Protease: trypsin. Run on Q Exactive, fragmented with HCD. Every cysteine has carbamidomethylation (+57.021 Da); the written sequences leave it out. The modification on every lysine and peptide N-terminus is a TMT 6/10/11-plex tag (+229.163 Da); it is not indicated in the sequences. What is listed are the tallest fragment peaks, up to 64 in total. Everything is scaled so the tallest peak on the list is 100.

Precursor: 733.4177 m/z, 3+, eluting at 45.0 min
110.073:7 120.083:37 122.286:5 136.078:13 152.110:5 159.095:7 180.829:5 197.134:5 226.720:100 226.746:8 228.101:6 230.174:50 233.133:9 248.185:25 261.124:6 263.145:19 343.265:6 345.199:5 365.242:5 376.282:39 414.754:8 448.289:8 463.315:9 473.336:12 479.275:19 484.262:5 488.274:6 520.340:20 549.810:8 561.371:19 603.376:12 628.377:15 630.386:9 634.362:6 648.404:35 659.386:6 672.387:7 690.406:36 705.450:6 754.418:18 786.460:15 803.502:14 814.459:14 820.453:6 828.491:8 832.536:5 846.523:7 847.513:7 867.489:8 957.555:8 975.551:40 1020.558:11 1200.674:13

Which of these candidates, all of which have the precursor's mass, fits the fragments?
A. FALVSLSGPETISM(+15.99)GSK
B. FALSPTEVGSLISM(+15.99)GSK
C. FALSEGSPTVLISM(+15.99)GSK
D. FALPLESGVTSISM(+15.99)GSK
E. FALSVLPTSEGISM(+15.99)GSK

B.

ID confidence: very high
Peak identities:
- Imm-F, 120.083
- cleaved tag, 230.174
- y1, 376.282
- b2, 448.289
- y2, 463.315
- y3, 520.340
- b3, 561.371
- y4-CH4SO, 603.376
- b4-H2O, 630.386
- b4, 648.404
- y5-CH4SO, 690.406
- y5, 754.418
- y6-CH4SO, 803.502
- b6-H2O, 828.491
- b6, 846.523
- b6 13C, 847.513
- y6, 867.489
- b7-H2O, 957.555
- b7, 975.551
- b10-H2O, 1200.674